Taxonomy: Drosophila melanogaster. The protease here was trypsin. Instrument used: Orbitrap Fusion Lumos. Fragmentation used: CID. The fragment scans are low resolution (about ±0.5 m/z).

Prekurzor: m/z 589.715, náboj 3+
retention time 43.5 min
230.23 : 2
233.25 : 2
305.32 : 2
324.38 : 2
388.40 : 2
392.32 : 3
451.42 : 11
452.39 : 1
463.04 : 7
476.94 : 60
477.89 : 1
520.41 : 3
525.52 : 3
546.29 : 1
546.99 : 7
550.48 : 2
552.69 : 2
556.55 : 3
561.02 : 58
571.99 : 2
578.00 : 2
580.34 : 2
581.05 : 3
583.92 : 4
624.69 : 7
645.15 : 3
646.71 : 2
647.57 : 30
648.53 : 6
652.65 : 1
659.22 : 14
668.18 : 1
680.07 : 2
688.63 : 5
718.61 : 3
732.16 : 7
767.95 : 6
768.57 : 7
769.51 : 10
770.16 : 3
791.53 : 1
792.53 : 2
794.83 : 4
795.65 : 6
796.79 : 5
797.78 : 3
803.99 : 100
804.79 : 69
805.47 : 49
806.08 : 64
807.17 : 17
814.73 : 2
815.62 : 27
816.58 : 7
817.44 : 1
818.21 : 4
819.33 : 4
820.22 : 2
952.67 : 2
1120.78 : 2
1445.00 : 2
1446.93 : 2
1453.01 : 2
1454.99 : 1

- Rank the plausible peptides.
  [+304.2071]-SQK[+304.2071]PAPVK[+304.2071]
Conf.: 99%
Other candidates: none found

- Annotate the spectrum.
  y1 = 451.42; y3 = 647.57; y4 = 718.61; y5 = 815.62; y6++ = 624.69; y7++ = 688.63; b1 = 392.32; b2 = 520.41; b3 = 952.67; b3++ = 476.94; b4++ = 525.52; b5 = 1120.78; b5++ = 561.02; b7++ = 659.22; parent-H2O+++ = 583.92; y1 M+1 = 452.39; y3 M+1 = 648.53; y5 M+1 = 816.58